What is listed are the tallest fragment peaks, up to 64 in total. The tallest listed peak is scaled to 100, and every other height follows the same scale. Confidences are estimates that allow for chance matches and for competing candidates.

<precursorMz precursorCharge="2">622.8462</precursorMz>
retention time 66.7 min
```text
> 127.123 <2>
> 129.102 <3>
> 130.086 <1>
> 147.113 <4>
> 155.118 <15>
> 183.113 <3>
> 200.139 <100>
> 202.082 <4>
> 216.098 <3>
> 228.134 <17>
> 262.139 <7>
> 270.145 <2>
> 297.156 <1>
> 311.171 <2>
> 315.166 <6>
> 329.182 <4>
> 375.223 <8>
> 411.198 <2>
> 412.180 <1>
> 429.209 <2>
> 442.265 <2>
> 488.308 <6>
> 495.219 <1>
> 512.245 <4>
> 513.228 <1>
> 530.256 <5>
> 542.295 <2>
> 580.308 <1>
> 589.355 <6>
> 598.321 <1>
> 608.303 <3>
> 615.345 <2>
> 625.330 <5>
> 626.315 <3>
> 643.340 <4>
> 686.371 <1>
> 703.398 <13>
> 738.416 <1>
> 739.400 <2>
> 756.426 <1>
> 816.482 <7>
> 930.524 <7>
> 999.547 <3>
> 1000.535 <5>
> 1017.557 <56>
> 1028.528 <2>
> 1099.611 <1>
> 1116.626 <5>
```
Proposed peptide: (cam)-AVSNINTLLDK 70%
Fragment ions: 129.102 [y_1-H2O], 130.086 [y_1-NH3], 147.113 [y_1], 200.139 [a_2], 202.082 [SN internal], 216.098 [NT internal], 228.134 [b_2], 262.139 [y_2], 297.156 [b_3-H2O], 311.171 [INT-H2O internal], 315.166 [b_3], 329.182 [INT internal], 375.223 [y_3], 411.198 [b_4-H2O], 412.180 [b_4-NH3], 429.209 [b_4], 442.265 [INTL internal], 488.308 [y_4], 542.295 [b_5], 589.355 [y_5], 686.371 [y_6-NH3], 703.398 [y_6], 816.482 [y_7], 930.524 [y_8], 999.547 [y_9-H2O], 1000.535 [y_9-NH3], 1017.557 [y_9], 1116.626 [y_10]

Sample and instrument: Proteins were subjected to digestion with trypsin. Peptides were fragmented with HCD and the spectra were recorded on Orbitrap Exploris 480.